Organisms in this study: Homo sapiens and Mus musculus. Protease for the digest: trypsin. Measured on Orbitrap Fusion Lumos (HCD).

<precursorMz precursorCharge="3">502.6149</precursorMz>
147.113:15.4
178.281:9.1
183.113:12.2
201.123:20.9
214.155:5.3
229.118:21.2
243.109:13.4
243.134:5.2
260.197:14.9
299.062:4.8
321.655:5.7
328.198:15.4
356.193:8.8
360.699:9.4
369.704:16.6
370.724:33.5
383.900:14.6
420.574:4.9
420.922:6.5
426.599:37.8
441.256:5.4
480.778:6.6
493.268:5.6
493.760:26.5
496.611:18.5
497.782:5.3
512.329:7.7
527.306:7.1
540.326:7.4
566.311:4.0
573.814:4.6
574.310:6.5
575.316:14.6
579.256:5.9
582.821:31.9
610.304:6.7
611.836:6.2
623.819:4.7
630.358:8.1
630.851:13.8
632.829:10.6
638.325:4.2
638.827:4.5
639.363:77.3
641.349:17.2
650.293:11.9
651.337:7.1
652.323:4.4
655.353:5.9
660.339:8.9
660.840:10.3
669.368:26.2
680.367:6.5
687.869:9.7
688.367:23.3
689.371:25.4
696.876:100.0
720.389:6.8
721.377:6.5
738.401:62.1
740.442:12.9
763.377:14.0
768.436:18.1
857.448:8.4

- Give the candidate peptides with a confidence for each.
  LDLGRNVPNSRHK
Reliability: confident, 99%

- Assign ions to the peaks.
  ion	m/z
y12^2	696.876
y11^2	639.363
y6	738.401
y10^2	582.821
b6	669.368
y12-NH3^2	688.367
b2	229.118
a2	201.123
precursor-H2O^3	496.611
b7	768.436
y5	641.349
y6^2	369.704
y1	147.113
y11-NH3^2	630.851
a7	740.442
y12-H2O^2	687.869
y6-H2O^2	360.699
y11-H2O^2	630.358
y4	527.306
y6-H2O	720.389
b12^2	680.367
y6-NH3	721.377
y10-NH3^2	574.310
b11^2	611.836
internal LGRN	441.256
y10-H2O^2	573.814

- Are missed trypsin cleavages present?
  Yes; the enzyme missed 2, after R5 and R11.

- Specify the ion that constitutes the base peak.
  The identity of the m/z 696.876 peak is y12^2: the last 12 residues (DLGRNVPNSRHK), charge 2+.

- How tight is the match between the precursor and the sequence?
  The calculated m/z comes out at 502.6147, for an error of +0.4 ppm.

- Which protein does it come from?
  Breast cancer type 2 susceptibility protein (BRCA2, P51587, Homo sapiens), residues 103 to 115.